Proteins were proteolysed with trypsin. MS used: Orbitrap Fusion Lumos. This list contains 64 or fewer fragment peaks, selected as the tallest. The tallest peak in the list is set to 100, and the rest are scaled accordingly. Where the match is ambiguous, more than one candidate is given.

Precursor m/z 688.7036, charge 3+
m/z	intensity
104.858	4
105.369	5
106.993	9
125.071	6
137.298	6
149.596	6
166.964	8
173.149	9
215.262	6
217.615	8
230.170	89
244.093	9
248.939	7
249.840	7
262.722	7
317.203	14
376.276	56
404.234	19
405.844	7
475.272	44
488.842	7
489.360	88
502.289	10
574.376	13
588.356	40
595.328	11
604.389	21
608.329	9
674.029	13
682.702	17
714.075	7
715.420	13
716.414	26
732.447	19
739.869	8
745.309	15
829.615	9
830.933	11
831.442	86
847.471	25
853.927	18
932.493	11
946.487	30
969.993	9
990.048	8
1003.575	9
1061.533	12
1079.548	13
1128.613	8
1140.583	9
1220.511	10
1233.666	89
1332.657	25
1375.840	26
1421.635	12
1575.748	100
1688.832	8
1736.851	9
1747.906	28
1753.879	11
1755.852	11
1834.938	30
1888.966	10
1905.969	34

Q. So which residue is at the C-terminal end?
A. That is lysine (K).

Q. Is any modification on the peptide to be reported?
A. Modified: yes (a TMT 6/10/11-plex tag on the N-terminus and a TMT 6/10/11-plex tag on K14).

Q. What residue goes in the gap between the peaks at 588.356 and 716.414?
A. The observed gap, 128.058, agrees with the residue mass of glutamine (Q), 128.059.

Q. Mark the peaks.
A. cleaved tag at 230.17, internal-QD at 244.09, b1 at 317.20, y1 at 376.28, b2 at 404.23, b3 at 475.27, y2 at 489.36, y6(2+) at 502.29, b4 at 588.36, y3 at 604.39, y8-H2O(2+) at 608.33, p-H2O(3+) at 682.70, y4-NH3 at 715.42, b5 at 716.41, y4 at 732.45, y12(2+) at 830.93, b6 at 831.44, y5 at 847.47, b7 at 932.49, y6 at 1003.58, b8 at 1061.53, y8 at 1233.67, b10 at 1332.66, b12 at 1575.75, b13 at 1688.83, y13 at 1747.91

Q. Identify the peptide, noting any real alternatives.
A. [+229.1629]-SSALQDTERDQDLK[+229.1629], 0.99

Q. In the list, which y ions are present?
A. y1, y2, y3, y4, y5, y6, y8, y12 and y13.

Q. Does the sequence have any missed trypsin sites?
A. Yes, 1; the enzyme did not cut after R9.

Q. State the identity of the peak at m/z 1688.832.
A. The ion b13 gives the peak at m/z 1688.832; it corresponds to the first 13 residues (SSALQDTERDQDL), charge 1+.

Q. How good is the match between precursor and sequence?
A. Theory gives m/z 688.7040; the error is then -0.5 ppm.